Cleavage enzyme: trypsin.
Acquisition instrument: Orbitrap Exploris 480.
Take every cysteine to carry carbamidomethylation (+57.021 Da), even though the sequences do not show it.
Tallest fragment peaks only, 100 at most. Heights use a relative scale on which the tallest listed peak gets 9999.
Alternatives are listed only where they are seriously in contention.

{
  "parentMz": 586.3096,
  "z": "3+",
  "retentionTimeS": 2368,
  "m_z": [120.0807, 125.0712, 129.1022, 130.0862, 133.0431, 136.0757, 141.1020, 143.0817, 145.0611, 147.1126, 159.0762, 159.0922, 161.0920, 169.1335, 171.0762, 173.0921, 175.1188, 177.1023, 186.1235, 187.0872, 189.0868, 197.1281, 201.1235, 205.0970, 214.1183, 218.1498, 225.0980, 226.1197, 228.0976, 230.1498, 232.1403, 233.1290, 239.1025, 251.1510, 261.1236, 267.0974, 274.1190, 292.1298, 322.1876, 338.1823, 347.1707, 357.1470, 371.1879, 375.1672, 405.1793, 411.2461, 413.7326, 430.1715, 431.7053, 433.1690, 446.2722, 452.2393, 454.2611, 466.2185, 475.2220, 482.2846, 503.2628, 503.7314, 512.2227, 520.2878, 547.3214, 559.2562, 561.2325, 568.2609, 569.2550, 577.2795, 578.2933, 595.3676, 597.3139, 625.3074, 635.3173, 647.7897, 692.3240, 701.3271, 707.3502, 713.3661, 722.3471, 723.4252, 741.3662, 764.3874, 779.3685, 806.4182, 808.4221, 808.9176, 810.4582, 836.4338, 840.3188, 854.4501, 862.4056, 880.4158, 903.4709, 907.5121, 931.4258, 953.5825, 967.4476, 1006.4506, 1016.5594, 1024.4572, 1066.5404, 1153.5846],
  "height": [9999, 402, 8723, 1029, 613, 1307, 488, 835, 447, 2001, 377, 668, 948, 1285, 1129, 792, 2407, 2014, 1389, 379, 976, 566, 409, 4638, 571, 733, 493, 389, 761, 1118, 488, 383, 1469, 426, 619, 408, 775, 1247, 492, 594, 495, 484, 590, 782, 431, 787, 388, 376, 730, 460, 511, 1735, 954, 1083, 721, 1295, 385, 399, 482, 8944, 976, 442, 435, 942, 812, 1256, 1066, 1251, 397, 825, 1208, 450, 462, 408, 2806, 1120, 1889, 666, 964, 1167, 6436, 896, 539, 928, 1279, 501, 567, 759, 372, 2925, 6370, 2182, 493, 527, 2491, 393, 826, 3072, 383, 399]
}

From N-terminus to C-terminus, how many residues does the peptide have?
15 residues long.

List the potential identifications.
TKTWSHLPVCTSALR
Confidence in the match: 0.99
Other possibilities: none found

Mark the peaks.
y_1 (175.1188) | y_4 (446.2722) | y_5 (547.3214) | y_6 (707.3502) | y_7 (806.4182) | y_8 (903.4709) | y_8^2+ (452.2393) | y_9 (1016.5594) | y_13^2+ (764.3874) | b_2 (230.1498) | b_6 (741.3662) | b_6^2+ (371.1879) | b_7 (854.4501) | b_7-H2O (836.4338) | imm. C(cam) (133.0431) | imm. W (159.0922)
Likely co-fragmented peptide: FGSTGSDPTFR (2+), giving b_2 (205.0970) | b_3 (292.1298) | y_2 (322.1876) | y_4 (520.2878) | y_5 (635.3173) | y_6 (722.3471) | y_7 (779.3685) | y_8 (880.4158) | y_9 (967.4476)